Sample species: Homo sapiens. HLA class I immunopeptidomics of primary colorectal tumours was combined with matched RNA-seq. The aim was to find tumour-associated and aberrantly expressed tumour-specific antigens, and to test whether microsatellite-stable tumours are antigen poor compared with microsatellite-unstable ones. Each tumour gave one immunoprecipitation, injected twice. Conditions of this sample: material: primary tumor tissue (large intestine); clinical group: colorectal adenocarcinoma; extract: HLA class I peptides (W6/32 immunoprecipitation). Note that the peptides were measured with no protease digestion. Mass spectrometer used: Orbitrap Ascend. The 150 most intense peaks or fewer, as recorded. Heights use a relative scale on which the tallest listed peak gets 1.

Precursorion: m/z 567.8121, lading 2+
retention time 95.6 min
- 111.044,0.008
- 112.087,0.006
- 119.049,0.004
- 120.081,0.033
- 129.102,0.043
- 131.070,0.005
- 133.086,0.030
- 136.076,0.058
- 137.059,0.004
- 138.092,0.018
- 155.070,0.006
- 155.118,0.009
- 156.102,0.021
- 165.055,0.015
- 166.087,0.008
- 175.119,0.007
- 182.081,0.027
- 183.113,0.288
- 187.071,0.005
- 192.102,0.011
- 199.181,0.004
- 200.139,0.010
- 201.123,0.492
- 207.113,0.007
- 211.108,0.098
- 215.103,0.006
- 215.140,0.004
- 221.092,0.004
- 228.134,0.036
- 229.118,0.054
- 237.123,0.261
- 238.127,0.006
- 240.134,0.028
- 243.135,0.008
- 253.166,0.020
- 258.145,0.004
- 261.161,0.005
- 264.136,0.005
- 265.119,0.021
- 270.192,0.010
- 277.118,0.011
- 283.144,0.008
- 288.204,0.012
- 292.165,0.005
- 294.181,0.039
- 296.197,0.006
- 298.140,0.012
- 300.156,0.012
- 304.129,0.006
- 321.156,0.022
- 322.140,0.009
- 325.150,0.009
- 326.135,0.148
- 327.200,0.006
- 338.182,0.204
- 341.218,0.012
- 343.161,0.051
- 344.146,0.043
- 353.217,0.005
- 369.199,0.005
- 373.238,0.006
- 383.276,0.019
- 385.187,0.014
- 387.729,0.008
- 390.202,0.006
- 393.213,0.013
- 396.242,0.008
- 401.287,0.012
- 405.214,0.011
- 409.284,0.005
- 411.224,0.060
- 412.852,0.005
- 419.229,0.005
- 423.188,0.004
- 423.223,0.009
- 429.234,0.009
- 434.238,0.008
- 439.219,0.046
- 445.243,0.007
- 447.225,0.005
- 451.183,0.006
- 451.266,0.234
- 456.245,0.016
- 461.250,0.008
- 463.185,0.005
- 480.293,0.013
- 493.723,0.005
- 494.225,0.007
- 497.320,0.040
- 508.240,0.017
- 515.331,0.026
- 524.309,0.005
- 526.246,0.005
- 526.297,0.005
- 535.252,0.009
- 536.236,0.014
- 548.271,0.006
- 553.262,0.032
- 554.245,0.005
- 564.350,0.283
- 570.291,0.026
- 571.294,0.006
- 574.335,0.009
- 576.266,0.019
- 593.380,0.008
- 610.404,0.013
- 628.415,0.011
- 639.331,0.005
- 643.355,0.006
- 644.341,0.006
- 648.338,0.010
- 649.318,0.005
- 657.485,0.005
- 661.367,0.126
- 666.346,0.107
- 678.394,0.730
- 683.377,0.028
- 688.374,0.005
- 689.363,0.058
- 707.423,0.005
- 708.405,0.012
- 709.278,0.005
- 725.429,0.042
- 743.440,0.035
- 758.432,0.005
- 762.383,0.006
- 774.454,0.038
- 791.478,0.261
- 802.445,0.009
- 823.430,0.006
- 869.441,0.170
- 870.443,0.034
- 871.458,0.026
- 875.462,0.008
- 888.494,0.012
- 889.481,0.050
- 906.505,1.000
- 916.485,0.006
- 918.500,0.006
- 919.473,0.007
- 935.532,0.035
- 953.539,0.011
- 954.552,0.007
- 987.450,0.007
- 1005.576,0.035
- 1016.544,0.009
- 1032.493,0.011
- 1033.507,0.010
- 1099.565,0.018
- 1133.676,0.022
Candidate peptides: {"EVDLNLLRY": "99%"}
PTMs: none; Calculated monoisotopic mass: 1133.6081 Da; Error: +1.4 ppm; Share of listed intensity explained: 69%; Bond coverage: 8 of 8; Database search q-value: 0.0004; Protein: FRAS1-related extracellular matrix protein 1 (FREM1, Q5H8C1); Residues: 1345-1353; Organism: Homo sapiens
Fragment annotation: [(112.087, "R-NH3 immonium"), (136.076, "Y immonium"), (182.081, "y1"), (200.139, "internal LN-CO"), (201.123, "a2"), (211.108, "b2-H2O"), (215.103, "internal VD"), (228.134, "internal LN"), (229.118, "b2"), (270.192, "internal LR"), (321.156, "y2-NH3"), (326.135, "b3-H2O"), (338.182, "y2"), (341.218, "internal LNL"), (343.161, "internal DLN"), (344.146, "b3"), (383.276, "internal LLR"), (387.729, "y6-NH3++"), (396.242, "y6++"), (434.238, "y3-NH3"), (439.219, "b4-H2O"), (445.243, "y7-NH3++"), (451.266, "y3"), (456.245, "internal DLNL"), (497.320, "internal NLLR"), (553.262, "b5-H2O"), (554.245, "b5-NH3"), (564.350, "y4"), (661.367, "y5-NH3"), (666.346, "b6-H2O"), (678.394, "y5"), (774.454, "y6-NH3"), (791.478, "y6"), (888.494, "y7-H2O"), (889.481, "y7-NH3"), (906.505, "y7"), (935.532, "b8-H2O"), (953.539, "b8"), (1005.576, "y8")]
Another precursor seems to contribute: TYGEIFEKF, charge 2, m/z 567.28; its peaks: y1 166.087, b2 265.119, y2 294.181, b3 322.140, y3 423.223, b4 451.183, y4 570.291, y5 683.377, y7 869.441